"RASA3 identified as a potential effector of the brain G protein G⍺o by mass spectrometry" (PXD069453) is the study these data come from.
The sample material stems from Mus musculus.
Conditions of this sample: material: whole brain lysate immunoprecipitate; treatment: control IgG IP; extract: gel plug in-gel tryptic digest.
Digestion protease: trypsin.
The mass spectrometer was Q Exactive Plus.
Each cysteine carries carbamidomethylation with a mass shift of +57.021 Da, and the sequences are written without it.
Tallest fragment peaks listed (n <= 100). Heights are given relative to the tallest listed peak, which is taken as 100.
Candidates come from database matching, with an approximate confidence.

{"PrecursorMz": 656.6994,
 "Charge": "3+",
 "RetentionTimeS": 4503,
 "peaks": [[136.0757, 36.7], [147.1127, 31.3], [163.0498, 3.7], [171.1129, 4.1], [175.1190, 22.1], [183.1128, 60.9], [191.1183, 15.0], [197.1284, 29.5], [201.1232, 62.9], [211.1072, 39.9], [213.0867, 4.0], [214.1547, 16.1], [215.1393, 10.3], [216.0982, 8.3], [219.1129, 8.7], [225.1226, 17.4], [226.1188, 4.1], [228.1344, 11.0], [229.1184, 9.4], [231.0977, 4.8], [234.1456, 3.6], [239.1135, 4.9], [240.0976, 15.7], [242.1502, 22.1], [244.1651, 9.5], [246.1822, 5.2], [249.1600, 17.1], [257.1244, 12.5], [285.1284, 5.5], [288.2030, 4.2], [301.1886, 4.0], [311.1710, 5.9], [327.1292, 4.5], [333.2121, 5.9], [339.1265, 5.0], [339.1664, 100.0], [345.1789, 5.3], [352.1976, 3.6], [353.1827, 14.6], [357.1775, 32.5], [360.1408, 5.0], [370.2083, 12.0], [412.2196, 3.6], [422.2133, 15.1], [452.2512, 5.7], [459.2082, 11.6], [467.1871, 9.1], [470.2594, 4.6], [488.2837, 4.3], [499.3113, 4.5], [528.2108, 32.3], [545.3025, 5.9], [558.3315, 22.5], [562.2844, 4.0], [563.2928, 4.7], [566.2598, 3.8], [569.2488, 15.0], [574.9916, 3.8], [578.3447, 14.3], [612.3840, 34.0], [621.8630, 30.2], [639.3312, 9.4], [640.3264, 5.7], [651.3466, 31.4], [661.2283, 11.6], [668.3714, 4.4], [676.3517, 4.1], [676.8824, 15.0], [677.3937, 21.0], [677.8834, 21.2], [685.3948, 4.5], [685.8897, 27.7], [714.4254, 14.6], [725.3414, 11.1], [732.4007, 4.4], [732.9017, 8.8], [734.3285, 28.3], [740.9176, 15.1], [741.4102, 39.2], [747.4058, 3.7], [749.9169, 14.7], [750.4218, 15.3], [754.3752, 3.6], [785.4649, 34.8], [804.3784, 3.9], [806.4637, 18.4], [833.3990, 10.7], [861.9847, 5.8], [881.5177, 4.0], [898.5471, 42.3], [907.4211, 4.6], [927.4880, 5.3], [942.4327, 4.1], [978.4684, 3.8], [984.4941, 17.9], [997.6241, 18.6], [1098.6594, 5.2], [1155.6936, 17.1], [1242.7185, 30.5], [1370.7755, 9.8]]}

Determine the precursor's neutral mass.
The expression (m/z − 1.00728) × 3 evaluates to 1967.076 Da.

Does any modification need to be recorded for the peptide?
Nope.

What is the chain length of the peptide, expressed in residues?
Residues: 19.

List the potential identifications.
EVQLQQSGTVLARPGASVK, 99%

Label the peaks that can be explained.
339.1664: b3-H2O
201.1232: a2
898.5471: y9
211.1072: b2-H2O
741.4102: y15-NH3^2+
785.4649: y8
357.1775: b3
147.1127: y1
1242.7185: y13
621.8630: y13^2+
685.8897: y14^2+
558.3315: y6
242.1502: int QL
997.6241: y10
806.4637: y16^2+
1155.6936: y12
214.1547: int QL-CO
750.4218: y15^2+ M+1
740.9176: y15-H2O^2+
676.8824: y14-H2O^2+
749.9169: y15^2+
714.4254: y7
578.3447: y12^2+
257.1244: int QQ
370.2083: int QLQ
228.1344: int VQ
1370.7755: y14
229.1184: b2
216.0982: int QS
333.2121: y3
861.9847: y17-NH3^2+
452.2512: b4-H2O
345.1789: int SGTV
246.1822: y2
1098.6594: y11
470.2594: b4
499.3113: y10^2+
226.1188: int PGA
881.5177: y9-NH3
412.2196: int PGASV

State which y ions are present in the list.
y1, y2, y3, y6, y7, y8, y9, y10, y11, y12, y13, y14, y15 and y16.

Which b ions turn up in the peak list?
b2, b3 and b4.

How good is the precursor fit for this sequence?
Calculated m/z: 656.7006; error: -1.8 ppm.